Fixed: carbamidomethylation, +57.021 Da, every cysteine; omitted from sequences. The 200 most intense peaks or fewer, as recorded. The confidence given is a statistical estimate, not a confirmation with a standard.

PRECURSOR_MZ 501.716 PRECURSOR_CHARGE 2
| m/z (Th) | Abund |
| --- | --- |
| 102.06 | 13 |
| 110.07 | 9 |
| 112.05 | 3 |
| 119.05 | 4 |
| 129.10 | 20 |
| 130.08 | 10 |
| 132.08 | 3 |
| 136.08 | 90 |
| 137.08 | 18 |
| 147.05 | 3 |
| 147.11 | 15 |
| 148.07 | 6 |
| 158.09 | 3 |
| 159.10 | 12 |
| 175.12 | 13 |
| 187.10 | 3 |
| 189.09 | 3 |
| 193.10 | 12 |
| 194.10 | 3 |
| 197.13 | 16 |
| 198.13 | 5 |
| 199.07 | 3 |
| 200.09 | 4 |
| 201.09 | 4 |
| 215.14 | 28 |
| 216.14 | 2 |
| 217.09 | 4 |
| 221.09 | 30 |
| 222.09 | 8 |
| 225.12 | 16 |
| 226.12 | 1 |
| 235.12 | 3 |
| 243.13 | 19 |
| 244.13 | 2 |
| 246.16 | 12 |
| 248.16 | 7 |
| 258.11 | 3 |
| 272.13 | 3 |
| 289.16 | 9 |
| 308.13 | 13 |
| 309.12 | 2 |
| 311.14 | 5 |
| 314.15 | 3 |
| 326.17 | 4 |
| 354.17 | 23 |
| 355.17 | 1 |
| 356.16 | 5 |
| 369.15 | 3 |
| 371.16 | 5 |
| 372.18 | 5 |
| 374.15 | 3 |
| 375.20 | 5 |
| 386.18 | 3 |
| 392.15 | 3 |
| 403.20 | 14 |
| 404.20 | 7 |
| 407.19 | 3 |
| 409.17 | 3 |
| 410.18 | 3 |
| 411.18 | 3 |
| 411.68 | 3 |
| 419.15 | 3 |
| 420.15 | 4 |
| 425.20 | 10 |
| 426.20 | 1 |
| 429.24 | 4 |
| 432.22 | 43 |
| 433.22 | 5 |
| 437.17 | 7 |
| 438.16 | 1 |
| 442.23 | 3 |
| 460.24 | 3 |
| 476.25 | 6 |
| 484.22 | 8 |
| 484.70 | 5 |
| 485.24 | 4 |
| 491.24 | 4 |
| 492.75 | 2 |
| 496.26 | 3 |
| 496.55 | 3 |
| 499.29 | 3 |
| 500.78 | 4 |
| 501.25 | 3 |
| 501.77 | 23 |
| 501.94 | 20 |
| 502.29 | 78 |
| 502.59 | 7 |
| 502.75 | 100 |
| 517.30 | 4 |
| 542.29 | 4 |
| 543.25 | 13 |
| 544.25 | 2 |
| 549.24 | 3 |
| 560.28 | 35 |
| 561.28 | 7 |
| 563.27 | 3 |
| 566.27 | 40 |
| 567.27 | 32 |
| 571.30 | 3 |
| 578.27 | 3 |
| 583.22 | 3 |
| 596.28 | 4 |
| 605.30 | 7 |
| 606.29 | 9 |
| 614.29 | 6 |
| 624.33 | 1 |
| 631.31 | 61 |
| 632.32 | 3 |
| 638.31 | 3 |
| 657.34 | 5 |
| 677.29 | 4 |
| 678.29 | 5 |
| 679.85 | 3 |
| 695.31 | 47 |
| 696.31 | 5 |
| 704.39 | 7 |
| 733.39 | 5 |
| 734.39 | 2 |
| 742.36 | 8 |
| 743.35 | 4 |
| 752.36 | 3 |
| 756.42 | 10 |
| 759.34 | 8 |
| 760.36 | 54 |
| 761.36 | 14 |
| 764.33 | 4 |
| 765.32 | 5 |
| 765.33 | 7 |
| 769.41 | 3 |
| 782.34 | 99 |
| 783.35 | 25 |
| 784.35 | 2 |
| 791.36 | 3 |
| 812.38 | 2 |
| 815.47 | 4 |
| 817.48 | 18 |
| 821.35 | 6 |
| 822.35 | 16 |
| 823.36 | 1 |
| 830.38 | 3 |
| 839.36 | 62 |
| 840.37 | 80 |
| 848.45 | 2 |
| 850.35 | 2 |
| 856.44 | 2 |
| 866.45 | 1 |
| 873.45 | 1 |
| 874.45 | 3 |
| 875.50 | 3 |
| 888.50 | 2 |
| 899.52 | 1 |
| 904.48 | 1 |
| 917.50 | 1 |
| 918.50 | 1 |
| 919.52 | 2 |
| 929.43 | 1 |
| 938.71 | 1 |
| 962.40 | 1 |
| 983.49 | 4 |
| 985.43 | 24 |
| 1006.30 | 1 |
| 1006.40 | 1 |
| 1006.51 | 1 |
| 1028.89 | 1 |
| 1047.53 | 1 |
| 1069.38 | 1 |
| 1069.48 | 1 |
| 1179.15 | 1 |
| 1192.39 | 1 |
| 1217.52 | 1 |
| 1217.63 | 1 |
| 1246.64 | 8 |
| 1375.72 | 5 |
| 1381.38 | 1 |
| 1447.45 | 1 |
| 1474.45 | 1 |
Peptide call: YGSEYNNR
Match confidence: secure
Molecular formula: C42H59N13O16 | Calculated monoisotopic mass: 1001.4203 Da | Share of listed intensity explained: 34% | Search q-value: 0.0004 | Measured neutral mass: 1001.417 Da
What each peak is:
102.06  imm. E
136.08  imm. Y
137.08  imm. Y isotope
158.09  y1-NH3
175.12  y1
193.10  a2
194.10  a2 isotope
221.09  b2
222.09  b2 isotope
272.13  y2-NH3
289.16  y2
308.13  b3
386.18  y3-NH3
392.15  internal-YNN
403.20  y3
404.20  y3 isotope
409.17  a4
411.18  y7-H2O^2
411.68  y7-H2O^2 isotope
419.15  b4-H2O
437.17  b4
549.24  y4-NH3
566.27  y4
677.29  y5-H2O
678.29  y5-NH3
695.31  y5
696.31  y5 isotope
764.33  y6-H2O
765.32  y6-NH3
782.34  y6
783.35  y6 isotope
784.35  y6 2nd isotope
821.35  y7-H2O
822.35  y7-NH3
823.36  y7-NH3 isotope
839.36  y7

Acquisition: The origin of the sample is Bacillus thuringiensis. The study tested the toxicity of Bacillus thuringiensis crystal proteins (Cry5, Cry21, App6, Xpp55) against the root-knot nematodes Meloidogyne javanica and M. incognita, in vitro and in planta with wild Bt strains. A single proteomic run was acquired, probably to identify the crystal proteins of a Bt strain. Digestion: trypsin. Data acquired on TripleTOF 6600.